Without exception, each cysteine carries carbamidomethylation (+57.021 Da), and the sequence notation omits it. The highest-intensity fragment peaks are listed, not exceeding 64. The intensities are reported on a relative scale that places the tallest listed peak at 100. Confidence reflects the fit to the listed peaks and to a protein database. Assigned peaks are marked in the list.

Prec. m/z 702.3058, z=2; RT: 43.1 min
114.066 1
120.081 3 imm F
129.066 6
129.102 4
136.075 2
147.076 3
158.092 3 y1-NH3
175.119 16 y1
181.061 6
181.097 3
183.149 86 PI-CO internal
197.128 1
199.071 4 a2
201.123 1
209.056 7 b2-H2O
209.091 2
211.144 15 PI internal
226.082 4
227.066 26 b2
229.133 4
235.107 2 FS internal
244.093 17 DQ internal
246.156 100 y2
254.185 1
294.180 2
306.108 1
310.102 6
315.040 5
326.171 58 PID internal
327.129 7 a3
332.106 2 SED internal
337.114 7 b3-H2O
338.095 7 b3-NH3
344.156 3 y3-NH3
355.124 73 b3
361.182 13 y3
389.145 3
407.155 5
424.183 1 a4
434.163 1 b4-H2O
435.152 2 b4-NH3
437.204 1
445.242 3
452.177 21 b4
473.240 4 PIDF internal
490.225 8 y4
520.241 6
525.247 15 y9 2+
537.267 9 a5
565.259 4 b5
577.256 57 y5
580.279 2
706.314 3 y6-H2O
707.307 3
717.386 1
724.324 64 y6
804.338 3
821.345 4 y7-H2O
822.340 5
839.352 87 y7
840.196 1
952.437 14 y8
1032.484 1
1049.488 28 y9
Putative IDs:
1. [Gln->pyro-Glu]-QDQPIDFSEDAR [very high]
Modified residues: cyclisation to pyroglutamate on the N-terminus | Theoretical neutral mass: 1402.6001 Da | Bonds covered: 10 of 11 | Organism: Homo sapiens | Neutral mass: 1402.597 Da | Order not shown by the fragments: Q1-D2

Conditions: The sample material stems from Homo sapiens. For digestion, trypsin was used. Tandem mass spectra were obtained by HCD.